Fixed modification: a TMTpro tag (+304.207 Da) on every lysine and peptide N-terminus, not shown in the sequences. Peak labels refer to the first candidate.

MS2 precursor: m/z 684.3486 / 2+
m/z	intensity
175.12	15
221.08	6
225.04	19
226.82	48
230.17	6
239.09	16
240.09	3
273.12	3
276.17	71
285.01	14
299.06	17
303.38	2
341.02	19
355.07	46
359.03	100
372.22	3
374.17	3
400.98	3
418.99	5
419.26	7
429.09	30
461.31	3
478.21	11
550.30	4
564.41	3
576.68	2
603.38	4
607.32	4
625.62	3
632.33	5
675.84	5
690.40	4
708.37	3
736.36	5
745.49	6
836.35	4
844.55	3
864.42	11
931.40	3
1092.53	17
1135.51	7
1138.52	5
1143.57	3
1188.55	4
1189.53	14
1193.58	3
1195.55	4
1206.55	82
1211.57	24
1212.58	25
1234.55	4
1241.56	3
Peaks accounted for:
  175.12 y_1
  276.17 y_2
  632.33 y_5
  419.26 b_1
  550.30 b_2
  607.32 b_3
  736.36 b_4
  864.42 b_5
  1092.53 b_7
  1193.58 b_8
  374.17 y_3-NH3
  708.37 a_4
  675.84 precursor-NH3^2
Possible sequences:
* NMGEQIDTR 0.99
Modifications: only the fixed ones
Formula: C49[13C]7H95N15[15N]2O20S
Theoretical neutral mass: 1366.6836 Da
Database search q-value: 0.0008
Precursor neutral mass: 1366.683 Da
Residues the ladder does not order: I6-D7
Likely also present: GVAASAEGMDR [z=2] - b_2 461.31, y_4 478.21, b_4 603.38, b_5 690.40, y_8 836.35

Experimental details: The enzyme used for digestion was trypsin. MS used: Orbitrap Fusion Lumos.